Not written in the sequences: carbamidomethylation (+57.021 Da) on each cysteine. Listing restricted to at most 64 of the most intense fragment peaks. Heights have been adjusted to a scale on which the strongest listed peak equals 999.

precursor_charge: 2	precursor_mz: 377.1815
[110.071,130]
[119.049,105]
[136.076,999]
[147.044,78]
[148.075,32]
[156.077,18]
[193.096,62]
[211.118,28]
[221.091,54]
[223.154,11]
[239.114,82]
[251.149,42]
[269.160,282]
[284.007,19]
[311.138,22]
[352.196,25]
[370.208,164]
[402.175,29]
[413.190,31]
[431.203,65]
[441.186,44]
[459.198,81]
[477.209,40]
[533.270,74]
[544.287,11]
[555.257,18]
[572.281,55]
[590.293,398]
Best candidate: YGYTHL
Estimated probability: 95%
Elemental formula: C36H48N8O10
Theoretical neutral mass: 752.3493 Da
Explained intensity: 83%
Bond coverage: 4 of 5
Residues the ladder does not order: H5-L6
Assignments:
- imm(H), 110.071
- imm(Y), 136.076
- a2, 193.096
- int TH-28, 211.118
- b2, 221.091
- int TH, 239.114
- y2-18, 251.149
- y2, 269.160
- y3-18, 352.196
- y3, 370.208
- int YTH, 402.175
- int GYTH, 459.198
- y4, 533.270
- y5-18, 572.281
- y5, 590.293

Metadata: Origin (species): Homo sapiens. Which fragmentation method? HCD.